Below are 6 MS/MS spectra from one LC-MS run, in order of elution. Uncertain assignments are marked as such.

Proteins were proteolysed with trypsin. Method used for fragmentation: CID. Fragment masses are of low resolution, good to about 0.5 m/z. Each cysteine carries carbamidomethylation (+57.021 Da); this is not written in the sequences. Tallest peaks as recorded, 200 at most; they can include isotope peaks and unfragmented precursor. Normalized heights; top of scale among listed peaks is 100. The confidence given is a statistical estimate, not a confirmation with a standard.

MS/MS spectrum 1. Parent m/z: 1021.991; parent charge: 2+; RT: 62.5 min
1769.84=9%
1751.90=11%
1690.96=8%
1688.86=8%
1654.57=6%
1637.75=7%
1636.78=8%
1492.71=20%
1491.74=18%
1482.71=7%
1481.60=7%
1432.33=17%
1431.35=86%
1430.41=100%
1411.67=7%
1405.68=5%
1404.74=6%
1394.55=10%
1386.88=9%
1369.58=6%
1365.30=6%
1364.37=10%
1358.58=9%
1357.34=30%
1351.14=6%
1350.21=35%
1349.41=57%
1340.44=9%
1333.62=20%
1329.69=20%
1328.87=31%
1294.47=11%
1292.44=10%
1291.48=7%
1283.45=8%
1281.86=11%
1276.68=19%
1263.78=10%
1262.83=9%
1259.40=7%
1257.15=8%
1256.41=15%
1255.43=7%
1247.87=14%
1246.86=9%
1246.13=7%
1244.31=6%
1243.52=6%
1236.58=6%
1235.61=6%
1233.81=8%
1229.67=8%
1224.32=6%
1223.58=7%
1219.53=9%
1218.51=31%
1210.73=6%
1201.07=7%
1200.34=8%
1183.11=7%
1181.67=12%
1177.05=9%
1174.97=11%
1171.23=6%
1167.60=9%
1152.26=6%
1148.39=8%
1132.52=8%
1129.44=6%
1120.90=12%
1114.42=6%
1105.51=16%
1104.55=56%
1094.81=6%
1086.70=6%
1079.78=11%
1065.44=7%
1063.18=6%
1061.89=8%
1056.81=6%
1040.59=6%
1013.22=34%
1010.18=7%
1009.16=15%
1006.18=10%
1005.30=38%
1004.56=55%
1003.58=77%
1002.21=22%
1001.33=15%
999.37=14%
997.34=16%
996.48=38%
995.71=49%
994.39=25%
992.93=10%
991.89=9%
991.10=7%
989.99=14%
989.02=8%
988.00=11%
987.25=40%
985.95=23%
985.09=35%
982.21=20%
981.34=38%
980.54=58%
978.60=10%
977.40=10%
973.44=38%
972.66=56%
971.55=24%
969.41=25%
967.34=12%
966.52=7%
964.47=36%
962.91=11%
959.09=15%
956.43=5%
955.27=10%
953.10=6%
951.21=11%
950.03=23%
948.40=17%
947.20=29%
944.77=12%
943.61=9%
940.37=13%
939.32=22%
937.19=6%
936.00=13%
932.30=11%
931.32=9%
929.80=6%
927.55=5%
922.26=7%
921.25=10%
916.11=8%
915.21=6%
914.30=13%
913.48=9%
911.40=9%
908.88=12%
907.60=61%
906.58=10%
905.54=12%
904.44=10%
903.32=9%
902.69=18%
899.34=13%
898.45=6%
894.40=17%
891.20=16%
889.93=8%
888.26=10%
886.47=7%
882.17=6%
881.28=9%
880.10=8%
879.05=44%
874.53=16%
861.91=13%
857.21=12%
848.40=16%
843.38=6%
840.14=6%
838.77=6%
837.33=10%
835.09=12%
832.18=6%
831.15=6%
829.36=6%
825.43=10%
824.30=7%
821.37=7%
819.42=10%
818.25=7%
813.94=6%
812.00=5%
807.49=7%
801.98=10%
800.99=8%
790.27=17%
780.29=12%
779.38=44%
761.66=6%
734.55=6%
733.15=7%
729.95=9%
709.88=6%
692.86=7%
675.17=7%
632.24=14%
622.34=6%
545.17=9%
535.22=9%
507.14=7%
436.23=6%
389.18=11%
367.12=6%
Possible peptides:
#1 QTGPPASADNPLDFSGVDVR [0.99]
Mods: none
Precursor neutral mass: 2041.967 Da
Ion assignments:
mz,ion
907.60,y18++
1104.55,y10
879.05,y17++
779.38,y7
1013.22,parent-H2O++
1218.51,y11
939.32,b10
1333.62,y12
1492.71,y14 13C
1491.74,y14
894.40,y8
1105.51,y10 13C
632.24,y6
940.37,b10 13C
780.29,y7 13C
389.18,y3
825.43,b9
1394.55,b14-NH3
535.22,b6-NH3
1219.53,y11 13C
545.17,y5
1769.84,b18
1636.78,b17-H2O
1132.52,b12-NH3
1411.67,b14
1482.71,b15-NH3 13C
1481.60,b15-NH3
807.49,b9-H2O
1236.58,a13
1404.74,y13
367.12,b4-NH3
622.34,b7-NH3
1405.68,y13 13C

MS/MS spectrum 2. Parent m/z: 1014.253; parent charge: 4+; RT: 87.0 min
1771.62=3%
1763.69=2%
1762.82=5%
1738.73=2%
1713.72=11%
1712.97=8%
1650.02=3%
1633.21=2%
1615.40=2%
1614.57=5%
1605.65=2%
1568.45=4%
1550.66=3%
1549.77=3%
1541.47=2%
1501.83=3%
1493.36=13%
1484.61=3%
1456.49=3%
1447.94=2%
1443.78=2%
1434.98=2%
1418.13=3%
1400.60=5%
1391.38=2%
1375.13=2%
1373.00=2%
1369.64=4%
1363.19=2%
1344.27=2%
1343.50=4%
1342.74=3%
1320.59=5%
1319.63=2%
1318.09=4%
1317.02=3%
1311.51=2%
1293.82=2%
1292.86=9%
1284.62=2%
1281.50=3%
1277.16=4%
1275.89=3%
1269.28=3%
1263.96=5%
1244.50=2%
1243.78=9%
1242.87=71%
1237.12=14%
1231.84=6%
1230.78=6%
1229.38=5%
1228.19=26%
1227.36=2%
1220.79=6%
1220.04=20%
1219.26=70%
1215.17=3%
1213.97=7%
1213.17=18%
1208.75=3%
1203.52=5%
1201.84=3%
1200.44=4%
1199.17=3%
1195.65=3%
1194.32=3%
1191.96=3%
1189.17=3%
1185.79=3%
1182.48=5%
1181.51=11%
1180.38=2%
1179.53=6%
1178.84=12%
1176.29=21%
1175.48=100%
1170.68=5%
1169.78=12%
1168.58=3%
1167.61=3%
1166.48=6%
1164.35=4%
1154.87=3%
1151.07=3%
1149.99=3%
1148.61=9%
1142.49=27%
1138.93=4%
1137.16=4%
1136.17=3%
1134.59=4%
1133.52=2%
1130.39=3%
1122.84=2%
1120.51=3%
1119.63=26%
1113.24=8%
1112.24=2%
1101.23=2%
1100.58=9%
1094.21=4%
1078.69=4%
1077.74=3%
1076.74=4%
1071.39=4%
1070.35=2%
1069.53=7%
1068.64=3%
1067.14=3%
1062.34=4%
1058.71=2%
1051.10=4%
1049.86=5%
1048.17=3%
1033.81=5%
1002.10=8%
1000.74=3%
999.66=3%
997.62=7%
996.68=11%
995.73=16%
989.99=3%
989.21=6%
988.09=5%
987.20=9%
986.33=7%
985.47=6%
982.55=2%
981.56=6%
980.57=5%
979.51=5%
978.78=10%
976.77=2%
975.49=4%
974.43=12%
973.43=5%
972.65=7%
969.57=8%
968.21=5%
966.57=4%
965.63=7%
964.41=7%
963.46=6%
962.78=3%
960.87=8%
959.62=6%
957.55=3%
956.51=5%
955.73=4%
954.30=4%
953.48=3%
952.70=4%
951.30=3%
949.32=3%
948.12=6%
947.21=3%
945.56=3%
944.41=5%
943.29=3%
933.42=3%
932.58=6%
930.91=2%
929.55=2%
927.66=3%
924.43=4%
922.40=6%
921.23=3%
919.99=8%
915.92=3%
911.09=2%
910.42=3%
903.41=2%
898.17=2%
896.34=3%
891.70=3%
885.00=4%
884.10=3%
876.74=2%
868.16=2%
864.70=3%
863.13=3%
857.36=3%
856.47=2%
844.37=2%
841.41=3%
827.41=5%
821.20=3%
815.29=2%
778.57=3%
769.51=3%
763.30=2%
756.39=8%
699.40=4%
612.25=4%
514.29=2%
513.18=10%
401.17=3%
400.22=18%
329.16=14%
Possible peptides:
#1 SCTIEPECIIGQHSILMEGSLVETNSVLEAGSVLAPGR [0.99]
Mods: only the fixed ones
Precursor neutral mass: 4052.983 Da
Ion assignments:
mz,ion
1175.48,a10
1219.26,b22-H2O++
1228.19,b22++
400.22,y4
329.16,y3
1493.36,b27++
1178.84,b21++
1169.78,b21-H2O++
978.78,y20++
513.18,y5
1292.86,b23++
756.39,y8
1712.97,b32-H2O++
969.57,y20-H2O++
919.99,b16++
827.41,y9
956.51,y10
1203.52,b10
699.40,y7
1369.64,y14
401.17,y4 13C
957.55,y10 13C
1168.58,y12
514.29,y5 13C

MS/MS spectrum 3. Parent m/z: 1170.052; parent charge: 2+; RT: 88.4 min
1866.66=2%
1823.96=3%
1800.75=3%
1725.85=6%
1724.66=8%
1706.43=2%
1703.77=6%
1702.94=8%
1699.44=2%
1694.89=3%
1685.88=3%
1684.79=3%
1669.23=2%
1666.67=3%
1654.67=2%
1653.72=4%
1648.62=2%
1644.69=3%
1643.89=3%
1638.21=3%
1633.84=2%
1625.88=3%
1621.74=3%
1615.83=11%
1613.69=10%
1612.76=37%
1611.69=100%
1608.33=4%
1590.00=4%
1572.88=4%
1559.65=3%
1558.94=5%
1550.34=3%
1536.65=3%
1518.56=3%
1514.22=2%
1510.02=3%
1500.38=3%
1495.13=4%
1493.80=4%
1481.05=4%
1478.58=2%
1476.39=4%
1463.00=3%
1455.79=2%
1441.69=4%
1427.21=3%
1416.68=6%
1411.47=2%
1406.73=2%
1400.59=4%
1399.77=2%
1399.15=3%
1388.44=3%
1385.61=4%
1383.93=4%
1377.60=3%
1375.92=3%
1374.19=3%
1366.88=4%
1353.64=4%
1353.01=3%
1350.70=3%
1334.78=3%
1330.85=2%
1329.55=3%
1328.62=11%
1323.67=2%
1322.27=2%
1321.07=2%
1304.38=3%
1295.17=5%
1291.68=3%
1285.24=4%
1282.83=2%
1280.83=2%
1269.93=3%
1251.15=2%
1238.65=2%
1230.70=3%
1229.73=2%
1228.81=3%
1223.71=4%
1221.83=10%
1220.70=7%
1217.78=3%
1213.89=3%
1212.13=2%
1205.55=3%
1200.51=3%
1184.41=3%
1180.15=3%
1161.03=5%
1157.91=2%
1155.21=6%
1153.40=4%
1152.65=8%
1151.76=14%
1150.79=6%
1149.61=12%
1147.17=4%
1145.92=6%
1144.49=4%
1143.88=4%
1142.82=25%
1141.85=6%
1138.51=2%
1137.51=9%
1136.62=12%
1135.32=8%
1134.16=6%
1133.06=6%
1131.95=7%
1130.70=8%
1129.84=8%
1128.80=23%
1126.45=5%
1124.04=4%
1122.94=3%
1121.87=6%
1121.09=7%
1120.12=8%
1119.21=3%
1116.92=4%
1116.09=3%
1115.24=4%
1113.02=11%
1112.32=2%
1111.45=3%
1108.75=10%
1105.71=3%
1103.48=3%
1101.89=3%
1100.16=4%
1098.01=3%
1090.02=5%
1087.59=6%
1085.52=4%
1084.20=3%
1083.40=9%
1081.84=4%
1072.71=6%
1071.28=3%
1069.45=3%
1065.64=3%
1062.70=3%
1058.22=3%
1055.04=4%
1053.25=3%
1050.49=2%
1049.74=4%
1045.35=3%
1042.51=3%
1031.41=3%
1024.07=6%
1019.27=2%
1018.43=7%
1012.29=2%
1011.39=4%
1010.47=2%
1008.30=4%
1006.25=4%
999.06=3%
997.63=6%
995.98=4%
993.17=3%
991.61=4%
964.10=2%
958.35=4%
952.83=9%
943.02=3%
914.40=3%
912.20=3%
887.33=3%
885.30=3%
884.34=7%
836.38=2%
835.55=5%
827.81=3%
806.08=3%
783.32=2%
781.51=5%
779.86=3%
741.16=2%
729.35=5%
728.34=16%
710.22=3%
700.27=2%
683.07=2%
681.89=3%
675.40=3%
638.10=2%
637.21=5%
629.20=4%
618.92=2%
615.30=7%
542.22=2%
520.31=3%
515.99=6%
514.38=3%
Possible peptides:
#1 WVDDVIPDAPYAITEDFMNK [0.70]
Precursor neutral mass: 2338.089 Da
Ion assignments:
mz,ion
1611.69,y14
1612.76,y14 13C
728.34,b6
1328.62,y11
1724.66,y15
884.34,y7
615.30,b5
1725.85,y15 13C
729.35,b6 13C
1011.39,b9
1823.96,y16
885.30,y7 13C
1800.75,b16
1329.55,y11 13C
1012.29,b9 13C
783.32,y6

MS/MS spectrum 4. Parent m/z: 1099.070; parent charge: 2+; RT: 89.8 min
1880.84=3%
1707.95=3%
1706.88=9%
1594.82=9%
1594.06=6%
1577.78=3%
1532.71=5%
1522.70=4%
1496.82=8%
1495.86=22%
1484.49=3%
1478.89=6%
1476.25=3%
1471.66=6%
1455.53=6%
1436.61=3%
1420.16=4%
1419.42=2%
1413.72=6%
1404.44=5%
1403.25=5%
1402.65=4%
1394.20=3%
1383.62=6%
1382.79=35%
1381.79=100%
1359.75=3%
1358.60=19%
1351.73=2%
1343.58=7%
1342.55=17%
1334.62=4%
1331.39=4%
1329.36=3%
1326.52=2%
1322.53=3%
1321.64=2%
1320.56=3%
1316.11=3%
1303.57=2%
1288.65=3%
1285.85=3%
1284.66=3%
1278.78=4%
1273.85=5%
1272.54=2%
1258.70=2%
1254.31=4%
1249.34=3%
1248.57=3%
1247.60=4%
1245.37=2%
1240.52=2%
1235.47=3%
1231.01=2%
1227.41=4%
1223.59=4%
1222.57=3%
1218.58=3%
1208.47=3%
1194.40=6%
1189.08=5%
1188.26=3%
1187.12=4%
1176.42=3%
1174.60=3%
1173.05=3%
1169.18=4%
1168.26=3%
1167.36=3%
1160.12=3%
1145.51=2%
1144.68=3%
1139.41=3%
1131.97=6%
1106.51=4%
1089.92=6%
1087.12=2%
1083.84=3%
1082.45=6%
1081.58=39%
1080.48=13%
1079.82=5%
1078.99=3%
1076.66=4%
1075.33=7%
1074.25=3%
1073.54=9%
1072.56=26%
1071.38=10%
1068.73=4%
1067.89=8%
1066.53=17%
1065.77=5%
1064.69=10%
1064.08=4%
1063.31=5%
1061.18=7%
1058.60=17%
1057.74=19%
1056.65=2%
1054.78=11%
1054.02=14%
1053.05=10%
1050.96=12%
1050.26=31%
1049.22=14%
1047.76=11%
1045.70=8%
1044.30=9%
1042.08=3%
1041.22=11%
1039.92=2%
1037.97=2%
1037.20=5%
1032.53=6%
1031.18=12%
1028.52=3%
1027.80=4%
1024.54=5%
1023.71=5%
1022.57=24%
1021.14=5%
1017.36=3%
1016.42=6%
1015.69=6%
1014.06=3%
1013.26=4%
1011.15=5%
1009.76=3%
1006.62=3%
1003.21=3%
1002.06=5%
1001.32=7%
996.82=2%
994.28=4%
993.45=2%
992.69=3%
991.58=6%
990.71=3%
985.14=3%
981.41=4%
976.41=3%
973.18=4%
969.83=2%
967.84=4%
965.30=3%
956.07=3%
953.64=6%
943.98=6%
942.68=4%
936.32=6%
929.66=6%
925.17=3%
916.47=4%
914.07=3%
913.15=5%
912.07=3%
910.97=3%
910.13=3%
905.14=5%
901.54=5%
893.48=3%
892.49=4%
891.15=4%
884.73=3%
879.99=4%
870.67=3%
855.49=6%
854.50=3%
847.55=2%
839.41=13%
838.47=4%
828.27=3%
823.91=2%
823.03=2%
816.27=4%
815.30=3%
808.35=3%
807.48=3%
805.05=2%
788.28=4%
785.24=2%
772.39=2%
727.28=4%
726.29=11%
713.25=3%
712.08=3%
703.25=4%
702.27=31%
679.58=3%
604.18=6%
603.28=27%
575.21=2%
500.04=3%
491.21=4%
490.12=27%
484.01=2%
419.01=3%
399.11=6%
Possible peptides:
#1 [Gln->pyro-Glu]-QFCAIVNPPQSAILAIGSAEK [0.98]
Mods: cyclisation to pyroglutamate on the N-terminus
Precursor neutral mass: 2196.125 Da
Ion assignments:
mz,ion
1381.79,y14
1382.79,y14 13C
702.27,b6
603.28,b5
490.12,b4
1495.86,y15
1594.82,y16
1706.88,b16
1496.82,y15 13C
604.18,b5 13C
901.54,y9
1522.70,b14
703.25,b6 13C

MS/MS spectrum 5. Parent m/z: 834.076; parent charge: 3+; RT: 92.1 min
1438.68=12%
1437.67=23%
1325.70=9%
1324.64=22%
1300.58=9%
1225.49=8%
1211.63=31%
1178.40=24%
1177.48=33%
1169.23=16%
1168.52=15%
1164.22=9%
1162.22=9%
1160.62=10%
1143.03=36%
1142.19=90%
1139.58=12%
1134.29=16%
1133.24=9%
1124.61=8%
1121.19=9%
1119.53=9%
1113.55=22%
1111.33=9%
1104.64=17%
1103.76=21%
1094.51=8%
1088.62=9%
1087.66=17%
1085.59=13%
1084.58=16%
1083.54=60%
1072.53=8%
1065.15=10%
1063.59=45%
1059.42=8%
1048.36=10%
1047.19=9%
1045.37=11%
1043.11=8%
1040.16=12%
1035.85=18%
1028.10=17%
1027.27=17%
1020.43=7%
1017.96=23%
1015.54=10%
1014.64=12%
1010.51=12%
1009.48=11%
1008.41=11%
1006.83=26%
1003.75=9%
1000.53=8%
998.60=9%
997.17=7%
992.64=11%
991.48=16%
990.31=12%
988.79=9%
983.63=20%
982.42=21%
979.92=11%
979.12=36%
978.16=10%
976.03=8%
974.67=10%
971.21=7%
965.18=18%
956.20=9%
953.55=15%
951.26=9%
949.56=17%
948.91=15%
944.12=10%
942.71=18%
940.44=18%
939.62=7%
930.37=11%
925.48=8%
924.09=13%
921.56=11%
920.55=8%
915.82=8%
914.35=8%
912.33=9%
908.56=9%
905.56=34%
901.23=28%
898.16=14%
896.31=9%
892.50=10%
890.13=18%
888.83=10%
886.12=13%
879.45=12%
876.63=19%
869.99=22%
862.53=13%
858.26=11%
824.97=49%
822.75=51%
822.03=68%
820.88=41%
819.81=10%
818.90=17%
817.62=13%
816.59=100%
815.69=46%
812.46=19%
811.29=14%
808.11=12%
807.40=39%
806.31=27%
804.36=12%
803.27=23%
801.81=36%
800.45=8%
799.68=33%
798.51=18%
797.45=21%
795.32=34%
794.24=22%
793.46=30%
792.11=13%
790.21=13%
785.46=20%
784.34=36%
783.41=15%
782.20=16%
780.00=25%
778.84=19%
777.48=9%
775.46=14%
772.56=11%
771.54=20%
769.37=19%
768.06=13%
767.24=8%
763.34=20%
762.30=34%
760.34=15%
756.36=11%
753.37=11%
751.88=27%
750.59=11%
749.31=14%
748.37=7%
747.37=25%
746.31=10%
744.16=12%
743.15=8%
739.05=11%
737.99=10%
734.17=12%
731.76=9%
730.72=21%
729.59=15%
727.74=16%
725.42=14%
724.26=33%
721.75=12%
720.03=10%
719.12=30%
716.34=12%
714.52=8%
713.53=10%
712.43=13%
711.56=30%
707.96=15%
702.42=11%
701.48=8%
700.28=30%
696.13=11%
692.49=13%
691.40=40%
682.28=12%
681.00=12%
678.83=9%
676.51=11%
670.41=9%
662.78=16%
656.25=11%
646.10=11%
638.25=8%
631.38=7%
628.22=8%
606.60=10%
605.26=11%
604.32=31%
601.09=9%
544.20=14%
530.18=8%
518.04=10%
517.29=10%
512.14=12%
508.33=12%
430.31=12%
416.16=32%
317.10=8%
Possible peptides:
#1 FSSCLEATLSDLLGDEASSSLVAK [0.90]
Mods: only the fixed ones
Precursor neutral mass: 2499.206 Da
Ion assignments:
mz,ion
1142.19,b22++
1083.54,b21-H2O++
1063.59,y11
691.40,y7
795.32,b7
905.56,b17++
762.30,y8
1177.48,b23++ or y23++
724.26,b6
604.32,y6
1211.63,b11
1437.67,b13
869.99,b16++
1324.64,b12
763.34,y8 13C
991.48,b9-H2O
662.78,b12++
953.55,y19++
948.91,b18++
725.42,b6 13C
692.49,y7 13C
430.31,y4
1438.68,b13 13C
605.26,y6 13C
517.29,y5
1325.70,b12 13C
317.10,y3

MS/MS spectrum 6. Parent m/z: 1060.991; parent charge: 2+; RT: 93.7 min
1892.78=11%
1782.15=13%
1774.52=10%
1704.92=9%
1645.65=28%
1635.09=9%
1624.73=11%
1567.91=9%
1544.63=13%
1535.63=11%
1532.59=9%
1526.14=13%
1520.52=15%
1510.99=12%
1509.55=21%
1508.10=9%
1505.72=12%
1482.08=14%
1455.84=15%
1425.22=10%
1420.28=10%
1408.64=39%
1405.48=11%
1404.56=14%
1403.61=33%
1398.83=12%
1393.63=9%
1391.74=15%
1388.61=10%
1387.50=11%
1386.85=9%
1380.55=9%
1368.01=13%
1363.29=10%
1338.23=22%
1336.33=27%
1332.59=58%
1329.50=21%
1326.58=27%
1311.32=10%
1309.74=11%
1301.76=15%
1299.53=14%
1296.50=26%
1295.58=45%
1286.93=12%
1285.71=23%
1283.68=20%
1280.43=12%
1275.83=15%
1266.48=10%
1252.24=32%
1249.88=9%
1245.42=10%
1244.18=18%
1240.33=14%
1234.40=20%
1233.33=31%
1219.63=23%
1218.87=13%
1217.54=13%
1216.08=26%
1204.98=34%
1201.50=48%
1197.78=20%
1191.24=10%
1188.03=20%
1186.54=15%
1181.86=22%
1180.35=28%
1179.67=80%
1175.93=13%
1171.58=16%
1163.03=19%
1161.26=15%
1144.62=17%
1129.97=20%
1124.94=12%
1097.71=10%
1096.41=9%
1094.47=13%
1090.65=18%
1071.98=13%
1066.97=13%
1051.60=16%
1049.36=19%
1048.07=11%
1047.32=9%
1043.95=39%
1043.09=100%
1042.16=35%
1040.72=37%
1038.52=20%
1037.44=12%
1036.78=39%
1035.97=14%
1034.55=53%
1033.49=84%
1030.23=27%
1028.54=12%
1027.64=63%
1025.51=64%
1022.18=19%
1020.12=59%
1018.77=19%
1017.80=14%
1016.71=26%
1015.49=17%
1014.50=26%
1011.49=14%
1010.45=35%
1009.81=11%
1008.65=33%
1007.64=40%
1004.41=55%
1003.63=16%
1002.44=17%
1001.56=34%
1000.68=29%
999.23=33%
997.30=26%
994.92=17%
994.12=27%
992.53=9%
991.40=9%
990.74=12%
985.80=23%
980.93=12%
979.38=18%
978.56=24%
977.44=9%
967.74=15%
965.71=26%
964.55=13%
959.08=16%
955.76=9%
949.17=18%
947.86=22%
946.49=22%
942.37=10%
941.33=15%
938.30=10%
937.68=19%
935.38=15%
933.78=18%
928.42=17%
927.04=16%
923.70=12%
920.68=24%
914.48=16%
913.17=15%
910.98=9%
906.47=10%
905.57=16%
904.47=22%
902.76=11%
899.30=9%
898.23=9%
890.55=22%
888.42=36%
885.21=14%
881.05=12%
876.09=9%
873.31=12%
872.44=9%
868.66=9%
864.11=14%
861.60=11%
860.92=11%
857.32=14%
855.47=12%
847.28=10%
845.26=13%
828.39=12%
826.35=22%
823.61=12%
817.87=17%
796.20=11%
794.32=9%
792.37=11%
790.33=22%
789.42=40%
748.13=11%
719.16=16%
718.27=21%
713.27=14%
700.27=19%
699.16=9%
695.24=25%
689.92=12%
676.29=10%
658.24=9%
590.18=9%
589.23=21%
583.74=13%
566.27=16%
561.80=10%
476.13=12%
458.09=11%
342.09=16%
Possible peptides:
#1 [Gln->pyro-Glu]-QLEETEIDEYVAEIEAEK [0.99]
Mods: cyclisation to pyroglutamate on the N-terminus
Precursor neutral mass: 2119.967 Da
Ion assignments:
mz,ion
1332.59,b11
1295.58,y11
789.42,y7
1408.64,y12
888.42,y8
1403.61,b12
1645.65,b14
1296.50,y11 13C
695.24,b6-H2O
790.33,y7 13C
826.35,b7
589.23,y5
718.27,y6
566.27,b5-H2O
1051.60,y9
941.33,b8
713.27,b6
1404.56,b12 13C
476.13,y4
942.37,b8 13C
590.18,y5 13C
1532.59,b13